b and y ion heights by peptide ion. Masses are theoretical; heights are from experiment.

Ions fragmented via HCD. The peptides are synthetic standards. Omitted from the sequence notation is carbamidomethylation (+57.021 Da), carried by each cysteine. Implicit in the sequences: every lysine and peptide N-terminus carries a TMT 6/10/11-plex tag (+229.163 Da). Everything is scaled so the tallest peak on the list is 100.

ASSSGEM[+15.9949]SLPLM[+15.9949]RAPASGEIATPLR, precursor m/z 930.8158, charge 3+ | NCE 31
175.119	100	y1
301.207	50	b1
670.425	100	y6
748.367	50	b6
1095.519	50	b9
1111.611	100	y11
1182.648	100	y12

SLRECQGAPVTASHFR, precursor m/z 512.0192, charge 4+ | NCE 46
175.119	38	y1
230.127	10	y3++
273.643	4	y4++
293.697	4	b3++
309.161	1	y5++
317.202	3	b1
322.187	18	y2
358.219	6	b4++
430.286	5	b2
438.234	12	b5++
459.246	11	y3
502.263	25	b6++
521.775	1	y10++
530.774	100	b7++
546.278	20	y4
566.293	53	b8++
614.819	10	b9++
617.315	20	y5
664.353	3	b10++
715.430	1	b4
718.363	23	y6
817.432	5	y7
914.484	2	y8
1060.541	5	b7
1131.578	5	b8

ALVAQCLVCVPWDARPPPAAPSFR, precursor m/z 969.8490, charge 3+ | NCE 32
175.119	12	y1
301.207	12	b1
414.291	19	b2
470.256	6	y9++
513.360	19	b3
583.825	100	y11++
584.397	6	b4
712.456	6	b5
782.905	9	y14++
832.439	3	y15++
872.486	9	b6
912.454	9	y16++
939.505	44	y9
961.988	6	y17++
985.021	25	b15++
1018.530	6	y18++
1084.639	9	b8
1098.546	12	y19++
1162.575	9	y20++
1166.643	9	y11
1198.094	28	y21++
1201.637	3	b20++
1244.669	9	b9
1247.628	19	y22++
1304.170	12	y23++
1343.738	12	b10
1367.214	3	b23++
1741.897	6	b13

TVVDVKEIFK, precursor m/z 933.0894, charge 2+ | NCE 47
331.218	77	b1
376.276	30	y1
430.286	49	b2
523.344	23	y2
529.355	18	b3
636.428	9	y3
644.382	100	b4
743.450	13	b5
765.471	7	y4
1100.708	7	b6
1122.729	4	y5
1221.797	3	y6
1229.751	5	b7

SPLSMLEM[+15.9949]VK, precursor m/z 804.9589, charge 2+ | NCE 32
317.202	100	b1
376.276	59	y1
475.344	16	y2
527.339	19	b3
614.371	22	b4
622.380	14	y3
646.861	14	y9++
745.412	24	b5
751.422	14	y4
858.496	22	b6
864.506	8	y5
987.538	32	b7
995.547	8	y6
1082.579	8	y7
1134.574	8	b8
1233.642	8	b9
1292.716	30	y9